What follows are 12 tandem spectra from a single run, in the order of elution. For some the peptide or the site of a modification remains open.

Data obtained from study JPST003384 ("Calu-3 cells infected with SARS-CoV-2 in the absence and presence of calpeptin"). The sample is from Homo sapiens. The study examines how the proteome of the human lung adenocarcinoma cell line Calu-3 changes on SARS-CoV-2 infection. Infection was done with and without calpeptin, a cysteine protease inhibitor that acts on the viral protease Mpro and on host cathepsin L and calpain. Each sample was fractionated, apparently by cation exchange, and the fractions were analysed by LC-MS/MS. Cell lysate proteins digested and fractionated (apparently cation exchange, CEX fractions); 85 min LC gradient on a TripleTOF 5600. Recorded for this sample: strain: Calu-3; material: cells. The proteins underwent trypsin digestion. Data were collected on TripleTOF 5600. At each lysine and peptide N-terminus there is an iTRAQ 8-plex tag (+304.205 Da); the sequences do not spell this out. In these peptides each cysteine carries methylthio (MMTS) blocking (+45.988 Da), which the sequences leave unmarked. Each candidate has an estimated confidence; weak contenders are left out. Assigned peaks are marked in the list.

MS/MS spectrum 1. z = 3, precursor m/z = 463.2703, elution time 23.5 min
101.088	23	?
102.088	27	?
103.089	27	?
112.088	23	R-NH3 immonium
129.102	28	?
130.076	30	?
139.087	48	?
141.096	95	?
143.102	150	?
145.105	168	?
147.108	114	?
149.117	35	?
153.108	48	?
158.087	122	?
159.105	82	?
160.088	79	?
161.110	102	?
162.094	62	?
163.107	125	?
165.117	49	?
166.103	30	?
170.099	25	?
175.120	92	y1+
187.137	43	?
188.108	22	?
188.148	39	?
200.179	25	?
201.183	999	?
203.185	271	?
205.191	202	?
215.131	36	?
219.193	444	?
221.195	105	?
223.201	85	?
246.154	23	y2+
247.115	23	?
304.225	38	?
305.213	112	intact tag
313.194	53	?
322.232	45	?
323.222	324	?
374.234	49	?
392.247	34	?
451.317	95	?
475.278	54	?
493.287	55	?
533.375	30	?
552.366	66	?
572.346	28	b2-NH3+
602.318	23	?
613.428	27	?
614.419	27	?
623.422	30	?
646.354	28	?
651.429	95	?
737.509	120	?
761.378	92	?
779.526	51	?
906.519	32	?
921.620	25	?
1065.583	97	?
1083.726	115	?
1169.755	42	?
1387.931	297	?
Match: RQVPVEEAR
Confidence: tentative
Other possibilities: nothing close

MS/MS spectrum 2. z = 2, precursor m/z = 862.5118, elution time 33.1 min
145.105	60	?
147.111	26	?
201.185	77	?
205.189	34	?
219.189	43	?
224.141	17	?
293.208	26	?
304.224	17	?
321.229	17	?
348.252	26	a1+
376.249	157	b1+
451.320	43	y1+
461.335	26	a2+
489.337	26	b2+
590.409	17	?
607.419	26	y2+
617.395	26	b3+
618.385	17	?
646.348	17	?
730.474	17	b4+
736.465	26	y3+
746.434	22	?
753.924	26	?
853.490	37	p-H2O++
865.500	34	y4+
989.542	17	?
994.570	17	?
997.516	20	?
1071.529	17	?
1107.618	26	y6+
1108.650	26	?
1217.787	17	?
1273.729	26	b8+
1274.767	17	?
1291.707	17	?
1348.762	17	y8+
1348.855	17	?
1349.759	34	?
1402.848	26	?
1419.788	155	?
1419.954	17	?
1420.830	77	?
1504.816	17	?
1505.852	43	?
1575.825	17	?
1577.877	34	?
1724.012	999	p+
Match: ALQLEEERK
Confidence: firm
Other possibilities: nothing close
Intensity explained: 60%

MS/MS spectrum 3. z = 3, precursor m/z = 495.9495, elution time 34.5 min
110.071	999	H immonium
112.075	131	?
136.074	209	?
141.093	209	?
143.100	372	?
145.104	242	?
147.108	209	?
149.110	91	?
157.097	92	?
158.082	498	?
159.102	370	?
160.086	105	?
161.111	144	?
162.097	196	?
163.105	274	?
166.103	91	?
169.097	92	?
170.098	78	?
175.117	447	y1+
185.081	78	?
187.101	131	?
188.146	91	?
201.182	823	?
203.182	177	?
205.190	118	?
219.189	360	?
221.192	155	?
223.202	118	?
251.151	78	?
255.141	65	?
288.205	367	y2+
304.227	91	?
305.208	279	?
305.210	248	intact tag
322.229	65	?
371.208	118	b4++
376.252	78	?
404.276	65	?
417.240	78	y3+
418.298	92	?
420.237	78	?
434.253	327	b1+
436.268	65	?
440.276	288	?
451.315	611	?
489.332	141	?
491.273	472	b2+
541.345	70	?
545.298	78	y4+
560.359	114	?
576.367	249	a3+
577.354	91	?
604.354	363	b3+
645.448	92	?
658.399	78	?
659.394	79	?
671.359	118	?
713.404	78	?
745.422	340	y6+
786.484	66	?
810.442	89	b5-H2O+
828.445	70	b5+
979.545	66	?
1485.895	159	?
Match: EGLHSLQEIR
Confidence: firm
Other possibilities: nothing close
Intensity explained: 33%

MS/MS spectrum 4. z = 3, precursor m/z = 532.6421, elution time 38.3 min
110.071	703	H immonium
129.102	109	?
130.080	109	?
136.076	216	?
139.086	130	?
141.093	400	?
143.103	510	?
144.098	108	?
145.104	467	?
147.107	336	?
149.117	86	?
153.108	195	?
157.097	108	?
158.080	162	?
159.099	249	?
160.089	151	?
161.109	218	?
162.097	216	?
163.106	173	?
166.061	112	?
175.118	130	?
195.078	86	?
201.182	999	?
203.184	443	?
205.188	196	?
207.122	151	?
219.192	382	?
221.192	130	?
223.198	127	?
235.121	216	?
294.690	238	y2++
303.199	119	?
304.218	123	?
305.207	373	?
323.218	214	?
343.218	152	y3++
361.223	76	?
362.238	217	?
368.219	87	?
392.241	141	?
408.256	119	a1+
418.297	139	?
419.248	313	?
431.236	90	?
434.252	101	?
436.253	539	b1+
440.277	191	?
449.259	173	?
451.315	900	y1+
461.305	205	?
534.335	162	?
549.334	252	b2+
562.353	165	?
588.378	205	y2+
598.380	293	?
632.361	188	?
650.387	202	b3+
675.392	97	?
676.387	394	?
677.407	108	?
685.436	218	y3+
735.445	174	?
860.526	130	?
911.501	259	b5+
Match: MLTFNPHK
Confidence: firm
Other possibilities: nothing close
Intensity explained: 25%

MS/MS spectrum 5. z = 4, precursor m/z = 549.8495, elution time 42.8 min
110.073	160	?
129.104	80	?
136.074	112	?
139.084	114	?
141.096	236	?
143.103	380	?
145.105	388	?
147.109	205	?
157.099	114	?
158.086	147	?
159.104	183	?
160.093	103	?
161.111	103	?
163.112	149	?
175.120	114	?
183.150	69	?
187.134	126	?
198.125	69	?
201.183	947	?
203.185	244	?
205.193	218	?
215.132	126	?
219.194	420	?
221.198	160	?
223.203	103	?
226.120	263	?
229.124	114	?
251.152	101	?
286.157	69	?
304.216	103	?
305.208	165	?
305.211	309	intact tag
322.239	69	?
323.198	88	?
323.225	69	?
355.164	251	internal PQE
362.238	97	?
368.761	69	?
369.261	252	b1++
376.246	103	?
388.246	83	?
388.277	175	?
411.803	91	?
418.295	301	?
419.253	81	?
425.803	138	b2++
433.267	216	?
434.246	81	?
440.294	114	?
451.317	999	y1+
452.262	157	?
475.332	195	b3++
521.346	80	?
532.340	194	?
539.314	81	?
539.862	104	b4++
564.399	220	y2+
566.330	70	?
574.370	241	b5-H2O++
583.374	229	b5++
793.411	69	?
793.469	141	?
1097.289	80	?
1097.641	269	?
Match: KLVESLPQEIK
Confidence: firm
Other possibilities: nothing close
Intensity explained: 25%

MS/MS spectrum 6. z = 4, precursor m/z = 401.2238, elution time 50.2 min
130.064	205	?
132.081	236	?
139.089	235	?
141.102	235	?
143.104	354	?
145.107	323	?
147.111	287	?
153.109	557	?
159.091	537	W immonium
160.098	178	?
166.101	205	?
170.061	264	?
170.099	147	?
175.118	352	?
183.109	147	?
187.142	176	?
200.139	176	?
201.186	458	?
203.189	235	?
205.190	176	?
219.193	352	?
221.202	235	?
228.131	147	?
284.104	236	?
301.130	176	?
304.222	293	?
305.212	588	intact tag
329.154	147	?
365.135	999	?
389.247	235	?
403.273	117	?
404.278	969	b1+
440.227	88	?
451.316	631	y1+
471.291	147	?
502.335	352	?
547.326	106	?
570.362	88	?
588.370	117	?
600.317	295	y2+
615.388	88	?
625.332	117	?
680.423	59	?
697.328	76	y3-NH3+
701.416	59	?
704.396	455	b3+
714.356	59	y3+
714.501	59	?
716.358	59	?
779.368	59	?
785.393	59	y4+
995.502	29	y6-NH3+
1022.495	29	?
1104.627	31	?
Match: VWNLANCK
Confidence: firm
Other possibilities: nothing close
Intensity explained: 28%

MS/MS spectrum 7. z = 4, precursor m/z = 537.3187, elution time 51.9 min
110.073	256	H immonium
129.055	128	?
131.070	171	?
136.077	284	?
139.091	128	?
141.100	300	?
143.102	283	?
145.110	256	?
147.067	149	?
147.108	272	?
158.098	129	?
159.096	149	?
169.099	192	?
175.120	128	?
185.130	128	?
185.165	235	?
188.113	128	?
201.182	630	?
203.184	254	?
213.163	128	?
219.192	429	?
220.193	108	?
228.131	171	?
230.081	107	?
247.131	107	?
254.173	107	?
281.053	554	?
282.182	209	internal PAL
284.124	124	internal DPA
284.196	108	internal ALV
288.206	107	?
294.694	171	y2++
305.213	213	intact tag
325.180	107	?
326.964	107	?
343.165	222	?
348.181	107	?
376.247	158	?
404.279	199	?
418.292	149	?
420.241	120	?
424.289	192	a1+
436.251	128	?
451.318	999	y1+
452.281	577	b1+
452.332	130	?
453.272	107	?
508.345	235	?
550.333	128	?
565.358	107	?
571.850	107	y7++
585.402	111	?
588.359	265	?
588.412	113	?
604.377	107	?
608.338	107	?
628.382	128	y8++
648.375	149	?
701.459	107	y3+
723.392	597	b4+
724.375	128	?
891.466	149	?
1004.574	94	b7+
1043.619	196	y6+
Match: FVGDPALVLNDIHK
Confidence: firm
Other possibilities: nothing close
Intensity explained: 31%

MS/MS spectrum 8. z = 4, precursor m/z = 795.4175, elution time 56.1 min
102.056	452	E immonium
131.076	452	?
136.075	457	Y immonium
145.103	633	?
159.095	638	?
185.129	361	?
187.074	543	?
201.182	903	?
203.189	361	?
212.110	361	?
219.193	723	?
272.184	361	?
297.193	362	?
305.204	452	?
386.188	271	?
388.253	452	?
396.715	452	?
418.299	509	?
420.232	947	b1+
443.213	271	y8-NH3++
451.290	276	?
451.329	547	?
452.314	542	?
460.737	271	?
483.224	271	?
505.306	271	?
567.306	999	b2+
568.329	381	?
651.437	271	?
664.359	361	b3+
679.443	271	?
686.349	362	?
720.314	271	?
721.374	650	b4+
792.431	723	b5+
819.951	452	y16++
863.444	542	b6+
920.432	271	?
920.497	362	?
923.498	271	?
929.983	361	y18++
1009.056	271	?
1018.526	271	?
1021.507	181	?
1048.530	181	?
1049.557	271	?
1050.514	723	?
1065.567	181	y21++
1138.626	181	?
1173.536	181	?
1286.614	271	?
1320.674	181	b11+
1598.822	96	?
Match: DFPGAAGEISAYGPGLVSIAVVQDGDGRR
Confidence: good
Other possibilities: nothing close
Intensity explained: 30%

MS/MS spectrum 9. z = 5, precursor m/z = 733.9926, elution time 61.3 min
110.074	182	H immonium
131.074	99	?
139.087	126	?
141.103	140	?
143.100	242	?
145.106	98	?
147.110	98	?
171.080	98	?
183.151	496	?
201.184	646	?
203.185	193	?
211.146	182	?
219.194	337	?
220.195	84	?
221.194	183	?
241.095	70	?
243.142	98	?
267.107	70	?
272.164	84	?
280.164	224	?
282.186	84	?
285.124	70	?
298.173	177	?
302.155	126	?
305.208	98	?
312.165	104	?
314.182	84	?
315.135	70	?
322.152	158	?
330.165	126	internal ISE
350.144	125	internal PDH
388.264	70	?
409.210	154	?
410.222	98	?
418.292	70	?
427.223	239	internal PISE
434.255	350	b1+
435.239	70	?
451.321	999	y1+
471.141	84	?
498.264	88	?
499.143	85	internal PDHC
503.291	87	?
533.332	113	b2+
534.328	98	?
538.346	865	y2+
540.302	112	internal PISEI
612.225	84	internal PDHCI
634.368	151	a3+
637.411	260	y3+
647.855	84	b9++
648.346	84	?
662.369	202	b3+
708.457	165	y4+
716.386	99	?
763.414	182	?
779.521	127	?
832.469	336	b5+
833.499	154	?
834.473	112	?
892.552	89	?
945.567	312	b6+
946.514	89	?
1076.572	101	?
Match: EVEAVIPDHCIFASNTSALPISEIAAVSK
Confidence: good
Other possibilities: nothing close
Intensity explained: 43%

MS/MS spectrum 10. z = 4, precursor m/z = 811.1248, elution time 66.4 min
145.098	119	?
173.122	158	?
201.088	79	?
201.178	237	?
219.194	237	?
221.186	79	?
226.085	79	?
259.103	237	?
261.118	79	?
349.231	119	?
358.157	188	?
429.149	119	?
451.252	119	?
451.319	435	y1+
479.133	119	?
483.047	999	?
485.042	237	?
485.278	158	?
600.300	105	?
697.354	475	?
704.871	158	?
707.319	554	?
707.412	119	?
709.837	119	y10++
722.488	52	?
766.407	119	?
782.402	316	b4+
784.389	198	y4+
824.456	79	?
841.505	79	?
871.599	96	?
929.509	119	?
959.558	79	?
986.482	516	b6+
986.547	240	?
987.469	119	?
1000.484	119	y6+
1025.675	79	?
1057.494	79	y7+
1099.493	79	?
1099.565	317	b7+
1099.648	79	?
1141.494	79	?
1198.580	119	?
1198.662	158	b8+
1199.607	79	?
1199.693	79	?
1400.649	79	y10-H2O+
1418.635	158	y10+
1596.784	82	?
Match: YAQDFGLVEEACFPYTGTDSPCK
Confidence: good
Other possibilities: nothing close
Intensity explained: 28%

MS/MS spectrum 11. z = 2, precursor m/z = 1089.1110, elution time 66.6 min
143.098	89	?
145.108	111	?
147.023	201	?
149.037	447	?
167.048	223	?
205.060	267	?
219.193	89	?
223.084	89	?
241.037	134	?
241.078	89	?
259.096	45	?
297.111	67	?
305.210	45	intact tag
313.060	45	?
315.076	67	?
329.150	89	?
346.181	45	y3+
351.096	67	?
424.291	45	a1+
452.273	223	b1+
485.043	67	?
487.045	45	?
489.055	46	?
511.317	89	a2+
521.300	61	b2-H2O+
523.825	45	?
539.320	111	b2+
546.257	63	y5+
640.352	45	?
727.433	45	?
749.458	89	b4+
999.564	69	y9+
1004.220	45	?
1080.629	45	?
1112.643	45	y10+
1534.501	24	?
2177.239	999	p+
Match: FSPLTTNLINLLAENGR
Confidence: good
Other possibilities: nothing close
Intensity explained: 43%

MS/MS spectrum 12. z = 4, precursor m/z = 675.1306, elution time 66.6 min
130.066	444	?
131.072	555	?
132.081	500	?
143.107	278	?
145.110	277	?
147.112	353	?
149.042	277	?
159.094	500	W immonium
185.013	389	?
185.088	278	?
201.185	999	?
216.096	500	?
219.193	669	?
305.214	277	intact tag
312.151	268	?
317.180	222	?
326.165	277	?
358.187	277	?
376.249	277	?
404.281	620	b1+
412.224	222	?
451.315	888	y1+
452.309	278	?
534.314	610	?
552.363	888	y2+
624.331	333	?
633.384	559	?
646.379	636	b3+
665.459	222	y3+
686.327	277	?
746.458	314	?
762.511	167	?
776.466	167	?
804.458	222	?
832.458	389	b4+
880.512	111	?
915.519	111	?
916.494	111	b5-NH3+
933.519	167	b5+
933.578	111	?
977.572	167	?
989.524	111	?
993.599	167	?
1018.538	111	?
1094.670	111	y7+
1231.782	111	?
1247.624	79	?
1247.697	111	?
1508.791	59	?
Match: VNQWTTNVVEQTLSQLTK
Confidence: good
Other possibilities: nothing close
Intensity explained: 30%